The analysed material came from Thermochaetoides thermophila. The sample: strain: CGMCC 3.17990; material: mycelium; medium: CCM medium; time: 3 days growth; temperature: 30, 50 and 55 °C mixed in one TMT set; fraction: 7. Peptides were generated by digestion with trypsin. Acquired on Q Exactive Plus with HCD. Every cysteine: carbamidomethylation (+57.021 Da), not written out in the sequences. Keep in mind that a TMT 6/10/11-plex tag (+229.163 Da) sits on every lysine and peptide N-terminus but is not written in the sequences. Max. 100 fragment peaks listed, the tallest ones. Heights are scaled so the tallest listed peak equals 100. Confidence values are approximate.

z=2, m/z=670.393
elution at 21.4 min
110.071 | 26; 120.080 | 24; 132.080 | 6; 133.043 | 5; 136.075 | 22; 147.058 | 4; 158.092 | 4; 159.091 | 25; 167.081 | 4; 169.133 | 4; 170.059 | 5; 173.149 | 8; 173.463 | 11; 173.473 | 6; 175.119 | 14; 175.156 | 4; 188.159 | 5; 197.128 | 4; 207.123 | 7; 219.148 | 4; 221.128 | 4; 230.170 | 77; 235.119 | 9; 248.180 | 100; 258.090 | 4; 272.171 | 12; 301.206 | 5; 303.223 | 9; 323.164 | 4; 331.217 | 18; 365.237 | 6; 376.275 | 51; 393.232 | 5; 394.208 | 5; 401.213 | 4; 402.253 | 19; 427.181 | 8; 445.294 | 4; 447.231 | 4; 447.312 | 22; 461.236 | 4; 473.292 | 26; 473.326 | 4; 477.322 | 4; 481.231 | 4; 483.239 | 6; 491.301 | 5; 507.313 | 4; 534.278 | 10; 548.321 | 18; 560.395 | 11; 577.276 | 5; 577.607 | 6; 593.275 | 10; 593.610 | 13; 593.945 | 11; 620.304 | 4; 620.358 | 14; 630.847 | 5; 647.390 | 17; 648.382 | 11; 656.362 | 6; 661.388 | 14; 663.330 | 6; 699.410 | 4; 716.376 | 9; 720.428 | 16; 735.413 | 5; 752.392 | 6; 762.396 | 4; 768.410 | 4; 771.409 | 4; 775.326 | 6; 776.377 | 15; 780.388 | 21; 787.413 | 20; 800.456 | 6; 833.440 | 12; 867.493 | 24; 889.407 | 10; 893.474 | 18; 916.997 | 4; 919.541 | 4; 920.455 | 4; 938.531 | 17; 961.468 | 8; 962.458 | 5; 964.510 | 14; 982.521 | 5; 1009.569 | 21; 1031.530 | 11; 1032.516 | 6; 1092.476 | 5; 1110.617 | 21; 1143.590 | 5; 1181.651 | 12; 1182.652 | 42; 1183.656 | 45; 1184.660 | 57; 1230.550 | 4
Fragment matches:
- imm. F, 120.080
- imm. C(cam), 133.043
- whole tag, 230.170
- a1, 303.223
- b1, 331.217
- y1, 376.275
- b2, 402.253
- a3, 445.294
- y2, 447.312
- b3, 473.292
- y3, 560.395
- b4, 620.358
- prec-H2O++, 661.388
- y4, 720.428
- a5, 752.392
- b5, 780.388
- y5, 867.493
- b6, 893.474
- y6, 938.531
- b7, 964.510
- y7, 1009.569
Ranking: {"TAAFCIAK": "99%"}
Modified residues: only the fixed ones
Calculated mass: 1338.7735 Da
Share of listed intensity explained: 34%
Source protein: AP complex subunit beta (CTHT_0039490, G0S4A6)
Position in protein: 181-188
Observed mass: 1338.771 Da